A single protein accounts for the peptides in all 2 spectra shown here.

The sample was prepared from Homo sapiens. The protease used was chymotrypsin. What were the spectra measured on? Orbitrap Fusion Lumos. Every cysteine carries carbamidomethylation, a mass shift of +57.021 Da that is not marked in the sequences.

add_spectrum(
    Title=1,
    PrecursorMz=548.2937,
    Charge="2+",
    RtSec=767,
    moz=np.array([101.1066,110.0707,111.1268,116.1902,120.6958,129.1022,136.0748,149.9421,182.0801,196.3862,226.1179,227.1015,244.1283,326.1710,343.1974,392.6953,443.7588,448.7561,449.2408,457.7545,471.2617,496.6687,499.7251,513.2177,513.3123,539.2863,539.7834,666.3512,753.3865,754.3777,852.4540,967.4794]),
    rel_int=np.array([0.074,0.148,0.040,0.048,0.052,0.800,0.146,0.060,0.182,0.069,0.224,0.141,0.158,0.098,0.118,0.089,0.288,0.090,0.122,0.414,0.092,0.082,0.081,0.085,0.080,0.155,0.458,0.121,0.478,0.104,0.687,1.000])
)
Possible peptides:
- KDVSQRSIY	99%
Fragment ions: 967.4794 = y8, 852.4540 = y7, 753.3865 = y6, 539.7834 = prec-NH3 2+, 457.7545 = b8 2+, 226.1179 = b2-H2O, 182.0801 = y1, 244.1283 = b2, 539.2863 = prec-H2O 2+, 136.0748 = Y immonium, 227.1015 = b2-NH3, 449.2408 = b8-NH3 2+, 666.3512 = y5, 343.1974 = b3, 326.1710 = b3-NH3, 471.2617 = internal VSQR, 392.6953 = b7-NH3 2+, 101.1066 = a1

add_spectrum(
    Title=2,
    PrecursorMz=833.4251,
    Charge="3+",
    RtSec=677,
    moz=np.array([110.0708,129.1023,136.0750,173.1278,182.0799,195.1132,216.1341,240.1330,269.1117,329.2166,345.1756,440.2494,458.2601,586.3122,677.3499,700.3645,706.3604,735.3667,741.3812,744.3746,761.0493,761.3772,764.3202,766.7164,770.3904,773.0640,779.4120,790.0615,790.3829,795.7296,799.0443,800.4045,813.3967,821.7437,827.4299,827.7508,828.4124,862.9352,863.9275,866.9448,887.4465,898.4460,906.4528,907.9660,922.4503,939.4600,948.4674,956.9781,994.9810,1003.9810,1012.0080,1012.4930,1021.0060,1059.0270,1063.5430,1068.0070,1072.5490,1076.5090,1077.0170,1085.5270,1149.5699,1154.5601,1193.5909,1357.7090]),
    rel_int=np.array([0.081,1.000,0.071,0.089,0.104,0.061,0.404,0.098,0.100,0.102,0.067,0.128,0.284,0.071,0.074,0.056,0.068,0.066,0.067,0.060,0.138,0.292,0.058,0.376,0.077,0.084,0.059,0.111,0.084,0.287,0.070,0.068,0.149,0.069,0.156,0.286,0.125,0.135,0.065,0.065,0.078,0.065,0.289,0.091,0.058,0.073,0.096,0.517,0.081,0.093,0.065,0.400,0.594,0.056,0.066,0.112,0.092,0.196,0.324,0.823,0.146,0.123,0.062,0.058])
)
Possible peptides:
- LSKEQTSVSGAQKGRKQGGSQSSY	99%
Fragment ions: 1085.5270 = y21 2+, 1021.0060 = y20 2+, 956.9781 = y19 2+, 216.1341 = internal SK, 1012.4930 = y20-NH3 2+, 766.7164 = y22 3+, 1077.0170 = y21-NH3 2+, 761.3772 = y15-NH3 2+, 906.4528 = y18 2+, 795.7296 = y23 3+, 827.7508 = prec-NH3 3+, 458.2601 = b4, 1076.5090 = y21-H2O 2+, 827.4299 = prec-H2O 3+, 813.3967 = y16 2+, 1149.5699 = y22 2+, 862.9352 = y17 2+, 440.2494 = b4-H2O, 1154.5601 = y11, 182.0799 = y1, 329.2166 = b3, 269.1117 = y2, 948.4674 = y19-NH3 2+, 173.1278 = a2, 136.0750 = Y immonium, 586.3122 = b5, 741.3812 = y14 2+, 345.1756 = internal SKE, 1063.5430 = b21-NH3 2+, 1012.0080 = y20-H2O 2+, 779.4120 = b15 2+

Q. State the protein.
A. Semenogelin-1 (SEMG1, P04279).

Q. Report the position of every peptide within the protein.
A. LSKEQTSVSGAQKGRKQGGSQSSY (171-194), KDVSQRSIY (367-375).

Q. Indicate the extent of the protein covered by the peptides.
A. Sequence coverage: 33/462 residues, 7%.